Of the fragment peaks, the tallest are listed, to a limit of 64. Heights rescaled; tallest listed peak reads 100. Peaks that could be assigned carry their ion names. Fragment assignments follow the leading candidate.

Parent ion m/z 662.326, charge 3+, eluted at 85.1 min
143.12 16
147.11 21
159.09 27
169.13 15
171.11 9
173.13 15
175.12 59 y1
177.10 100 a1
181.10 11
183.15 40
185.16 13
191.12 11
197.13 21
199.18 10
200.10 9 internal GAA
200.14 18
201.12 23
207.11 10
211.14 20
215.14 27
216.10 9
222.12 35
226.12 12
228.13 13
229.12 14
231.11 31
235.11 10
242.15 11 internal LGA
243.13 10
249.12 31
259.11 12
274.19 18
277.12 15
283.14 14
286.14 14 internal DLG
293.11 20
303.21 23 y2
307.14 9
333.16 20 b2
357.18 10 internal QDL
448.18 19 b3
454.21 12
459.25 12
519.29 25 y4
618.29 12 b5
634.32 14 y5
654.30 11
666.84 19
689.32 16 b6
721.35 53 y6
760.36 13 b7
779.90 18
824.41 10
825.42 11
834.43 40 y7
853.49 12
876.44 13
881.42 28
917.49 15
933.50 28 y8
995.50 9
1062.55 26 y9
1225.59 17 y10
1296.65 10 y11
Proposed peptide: (cam)-FQDLGAAYEVLSDSEKR - more likely than not
Neutral mass: 1983.956 Da

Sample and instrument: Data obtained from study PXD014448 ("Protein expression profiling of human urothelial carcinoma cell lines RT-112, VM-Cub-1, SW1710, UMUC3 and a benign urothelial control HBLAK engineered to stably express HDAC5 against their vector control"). The sample was taken from Homo sapiens. Experimental condition: strain: HBLAK; material: cultured cells; genotype: empty vector control; health: benign urothelial; medium: CnT-Prime epithelial culture medium. Proteins were digested with trypsin. MS2 spectra: HCD, acquired on Q Exactive.